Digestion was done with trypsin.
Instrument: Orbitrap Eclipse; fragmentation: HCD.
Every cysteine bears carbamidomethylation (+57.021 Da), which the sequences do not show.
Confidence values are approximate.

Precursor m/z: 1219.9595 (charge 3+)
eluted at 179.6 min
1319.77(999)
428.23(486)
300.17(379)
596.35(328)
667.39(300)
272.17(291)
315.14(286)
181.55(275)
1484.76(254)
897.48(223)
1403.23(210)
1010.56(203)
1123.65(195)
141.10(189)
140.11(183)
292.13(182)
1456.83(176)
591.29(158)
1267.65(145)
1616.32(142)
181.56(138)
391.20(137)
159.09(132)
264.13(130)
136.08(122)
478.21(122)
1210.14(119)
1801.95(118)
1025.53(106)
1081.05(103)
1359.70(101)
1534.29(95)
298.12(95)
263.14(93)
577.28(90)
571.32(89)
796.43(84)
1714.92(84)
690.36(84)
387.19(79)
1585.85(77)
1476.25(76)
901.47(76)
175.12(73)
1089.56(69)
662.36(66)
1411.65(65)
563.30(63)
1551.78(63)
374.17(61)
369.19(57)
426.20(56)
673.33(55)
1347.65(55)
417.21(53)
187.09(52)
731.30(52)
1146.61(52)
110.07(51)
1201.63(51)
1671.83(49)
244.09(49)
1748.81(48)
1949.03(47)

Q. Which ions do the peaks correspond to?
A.
mz,ion
175.12,y1 +R
272.17,y2 +P
596.35,y5 +PLN
667.39,y6 +A
796.43,y7 +E
897.48,y8 +T
1010.56,y9 +L
1123.65,y10 +L
1319.77,y12 +PV
1456.83,y13 +H
1714.92,y15 +EE
1801.95,y16 +S
901.47,y16++
1025.53,y18++ +TF
1089.56,y19++ +Q
1210.14,y21++ +QL
1267.65,y22++ +D
1359.70,y23++ +K(+56.03)
1403.23,y24++ +S
1484.76,y25++ +Y
1534.29,y26++ +V
300.17,b2 +IW
428.23,b3 +Q
591.29,b4 +Y
690.36,b5 +V
369.19,y3-NH3
1081.05,y19-NH3++
1201.63,y21-NH3++
1476.25,y25-NH3++
673.33,b5-NH3
563.30,a4
662.36,a5
244.09,int. DQ
263.14,int. YV
264.13,int. QY-CO
292.13,int. QY
315.14,int. WQ
387.19,int. SK(+56.03)D
391.20,int. QYV
426.20,int. YVY
478.21,int. WQY
577.28,int. WQYV
110.07,immonium H
136.08,immonium Y
159.09,immonium W

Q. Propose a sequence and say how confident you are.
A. IWQYVYSK(+56.03)DQLQTFSEEHPVLLTEAPLNPR, probability 0.90

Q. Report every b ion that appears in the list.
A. b2, b3, b4 and b5.

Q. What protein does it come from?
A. Alpha-centractin (ACTR1A, P61163, Homo sapiens), residues 89 to 118.

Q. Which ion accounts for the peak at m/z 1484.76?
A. m/z 1484.76 is assigned as y25++, that is, the last 25 residues (YSKDQLQTFSEEHPVLLTEAPLNPR), charge 2+.

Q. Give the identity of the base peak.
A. The peak at m/z 1319.77 comes from y12, that is, the last 12 residues (PVLLTEAPLNPR), charge 1+.